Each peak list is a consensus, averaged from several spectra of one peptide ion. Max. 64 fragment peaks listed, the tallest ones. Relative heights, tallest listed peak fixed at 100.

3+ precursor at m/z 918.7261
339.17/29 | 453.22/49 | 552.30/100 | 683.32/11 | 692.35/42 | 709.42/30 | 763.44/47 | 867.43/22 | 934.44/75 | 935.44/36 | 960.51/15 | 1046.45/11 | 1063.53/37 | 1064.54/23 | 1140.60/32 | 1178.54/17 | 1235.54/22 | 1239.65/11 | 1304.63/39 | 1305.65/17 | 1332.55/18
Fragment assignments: 692.35 = y6, 763.44 = y7, 934.44 = y9, 1063.53 = y10, 1178.54 = y11, 1235.54 = y12, 339.17 = b3, 453.22 = b4, 552.30 = b5, 867.43 = b8, 1140.60 = b11, 1239.65 = b12, 1046.45 = y10-NH3, 709.42 = y14-H3PO4²⁺, 935.44 = y9+i, 1064.54 = y10+i
Plausible peptides: {"SNHNVFPASEGVLS(ph)GDEGNAEDSSVR": 0.80, "SNHNVFPAS(ph)EGVLSGDEGNAEDSSVR": 0.20}

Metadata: The sample originates from Zea mays. Fragmented by HCD. Expect fragment mass errors of up to 0.5 m/z.